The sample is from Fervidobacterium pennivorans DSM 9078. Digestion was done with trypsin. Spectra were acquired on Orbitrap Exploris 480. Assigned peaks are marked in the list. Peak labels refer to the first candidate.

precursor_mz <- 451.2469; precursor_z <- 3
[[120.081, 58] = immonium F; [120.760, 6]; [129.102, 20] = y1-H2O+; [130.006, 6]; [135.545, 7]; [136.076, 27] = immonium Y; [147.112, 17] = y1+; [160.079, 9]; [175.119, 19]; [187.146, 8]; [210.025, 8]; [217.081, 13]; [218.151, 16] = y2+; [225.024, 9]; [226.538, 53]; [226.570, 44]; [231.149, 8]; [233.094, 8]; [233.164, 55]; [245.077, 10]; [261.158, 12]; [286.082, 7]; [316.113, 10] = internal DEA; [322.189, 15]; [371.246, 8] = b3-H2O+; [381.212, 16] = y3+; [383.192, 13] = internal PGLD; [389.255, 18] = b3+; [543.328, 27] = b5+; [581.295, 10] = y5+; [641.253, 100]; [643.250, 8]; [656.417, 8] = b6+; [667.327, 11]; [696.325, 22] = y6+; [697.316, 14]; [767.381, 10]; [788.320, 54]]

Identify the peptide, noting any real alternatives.
1) KLFPGLDEAYAK	99%

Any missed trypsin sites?
1 in total, after K1.

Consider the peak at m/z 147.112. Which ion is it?
Assignment for m/z 147.112: y1+, i.e. the last residue (K), charge 1+.